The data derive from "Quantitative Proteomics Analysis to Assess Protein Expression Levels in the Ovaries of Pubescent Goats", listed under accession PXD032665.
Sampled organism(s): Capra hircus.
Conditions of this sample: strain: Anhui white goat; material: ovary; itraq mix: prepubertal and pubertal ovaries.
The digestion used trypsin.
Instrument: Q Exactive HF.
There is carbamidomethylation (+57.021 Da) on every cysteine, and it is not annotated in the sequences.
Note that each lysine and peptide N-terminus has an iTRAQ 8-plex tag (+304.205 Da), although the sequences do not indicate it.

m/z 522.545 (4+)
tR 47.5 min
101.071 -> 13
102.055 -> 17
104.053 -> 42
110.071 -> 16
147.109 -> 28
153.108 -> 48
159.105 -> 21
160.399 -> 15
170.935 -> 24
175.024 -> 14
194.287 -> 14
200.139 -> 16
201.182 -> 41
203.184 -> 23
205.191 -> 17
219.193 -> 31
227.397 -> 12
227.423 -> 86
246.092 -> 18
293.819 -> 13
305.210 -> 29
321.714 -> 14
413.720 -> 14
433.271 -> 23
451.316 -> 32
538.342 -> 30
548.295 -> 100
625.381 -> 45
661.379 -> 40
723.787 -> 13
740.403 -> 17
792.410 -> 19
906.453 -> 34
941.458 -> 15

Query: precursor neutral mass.
The m/z less the proton mass (1.00728), all multiplied by 4, is 2086.151 Da.

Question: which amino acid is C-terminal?
That is lysine (K).

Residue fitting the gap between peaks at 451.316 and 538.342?
The gap equals 87.026 and corresponds to serine (S), which has a residue mass of 87.032.

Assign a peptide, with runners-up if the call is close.
1. QDLMNIAGTTLSSK [near certain]

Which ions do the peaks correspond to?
{"immonium Q": 101.07, "immonium M": 104.05, "whole tag": 305.21, "b1+": 433.27, "y1+": 451.32, "y2+": 538.34, "b2+": 548.30, "y3+": 625.38, "b3+": 661.38, "b4+": 792.41, "b5+": 906.45}

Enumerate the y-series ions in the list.
y1, y2 and y3.

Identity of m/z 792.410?
m/z 792.410: b4+, the first 4 residues (QDLM), charge 1+.

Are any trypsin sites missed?
Zero missed sites.